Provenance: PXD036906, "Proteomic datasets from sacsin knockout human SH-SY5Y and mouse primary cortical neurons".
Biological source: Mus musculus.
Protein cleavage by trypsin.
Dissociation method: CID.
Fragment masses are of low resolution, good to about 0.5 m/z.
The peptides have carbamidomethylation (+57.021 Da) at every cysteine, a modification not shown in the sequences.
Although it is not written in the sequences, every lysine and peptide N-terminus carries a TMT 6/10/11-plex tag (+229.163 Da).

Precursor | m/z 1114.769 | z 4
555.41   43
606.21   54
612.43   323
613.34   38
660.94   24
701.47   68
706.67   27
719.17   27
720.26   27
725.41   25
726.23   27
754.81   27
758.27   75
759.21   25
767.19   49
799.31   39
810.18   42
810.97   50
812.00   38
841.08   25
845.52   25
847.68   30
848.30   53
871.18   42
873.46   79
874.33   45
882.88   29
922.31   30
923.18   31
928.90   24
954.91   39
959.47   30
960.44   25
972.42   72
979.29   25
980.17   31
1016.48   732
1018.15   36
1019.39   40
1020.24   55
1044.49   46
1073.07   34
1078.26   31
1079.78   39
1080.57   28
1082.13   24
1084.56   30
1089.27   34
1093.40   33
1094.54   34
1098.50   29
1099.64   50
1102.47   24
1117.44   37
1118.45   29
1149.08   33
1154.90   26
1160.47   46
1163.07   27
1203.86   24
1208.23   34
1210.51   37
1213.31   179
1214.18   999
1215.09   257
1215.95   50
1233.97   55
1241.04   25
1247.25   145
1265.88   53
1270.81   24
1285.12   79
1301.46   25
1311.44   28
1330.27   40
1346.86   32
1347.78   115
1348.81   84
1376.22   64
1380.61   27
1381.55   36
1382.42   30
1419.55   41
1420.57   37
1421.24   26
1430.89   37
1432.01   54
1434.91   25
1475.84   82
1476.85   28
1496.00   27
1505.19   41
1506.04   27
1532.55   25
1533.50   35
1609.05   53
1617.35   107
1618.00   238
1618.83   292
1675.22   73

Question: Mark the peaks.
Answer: y3 +TEK at 606.21; y5 +EI at 848.30; y24²⁺ at 1617.35; b5 at 758.27; b7 +LT at 972.42; b9²⁺ +HN at 612.43; b5 13C at 759.21

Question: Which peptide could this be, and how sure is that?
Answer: NEGIDLTHNPEFTTCEFYMAYADYHDLMEITEK, 99%

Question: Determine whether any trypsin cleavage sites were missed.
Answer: None.

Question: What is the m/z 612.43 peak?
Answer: m/z: 612.43 | Ion: b9²⁺ | Description: the first 9 residues (NEGIDLTHN), charge 2+

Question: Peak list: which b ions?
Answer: b5, b7 and b9.

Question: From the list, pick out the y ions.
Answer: y3, y5 and y24.